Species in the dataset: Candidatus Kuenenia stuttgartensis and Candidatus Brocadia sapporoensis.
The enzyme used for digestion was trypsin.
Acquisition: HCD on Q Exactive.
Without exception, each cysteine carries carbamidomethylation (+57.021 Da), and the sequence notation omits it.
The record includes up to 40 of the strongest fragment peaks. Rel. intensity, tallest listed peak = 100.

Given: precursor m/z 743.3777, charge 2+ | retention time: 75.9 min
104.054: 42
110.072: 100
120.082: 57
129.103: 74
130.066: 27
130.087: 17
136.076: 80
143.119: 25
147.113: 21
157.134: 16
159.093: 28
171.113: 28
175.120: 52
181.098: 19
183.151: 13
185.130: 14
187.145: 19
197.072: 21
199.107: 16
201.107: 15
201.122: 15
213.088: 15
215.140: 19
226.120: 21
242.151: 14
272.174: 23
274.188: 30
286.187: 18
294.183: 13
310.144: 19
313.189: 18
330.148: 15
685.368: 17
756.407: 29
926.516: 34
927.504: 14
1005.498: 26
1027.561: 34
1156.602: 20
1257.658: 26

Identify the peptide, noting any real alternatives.
MPTETGIAAIYRY (very high)

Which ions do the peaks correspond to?
685.368: y5
756.407: y6 +A
926.516: y8 +GI
1027.561: y9 +T
1156.602: y10 +E
1257.658: y11 +T
330.148: b3 +MPT
201.107: a2
242.151: int(GIA)
313.189: int(GIAA)
104.054: M immonium
136.076: Y immonium

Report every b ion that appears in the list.
b3.

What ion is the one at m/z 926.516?
The ion y8 gives the peak at m/z 926.516; it corresponds to the last 8 residues (GIAAIYRY), charge 1+.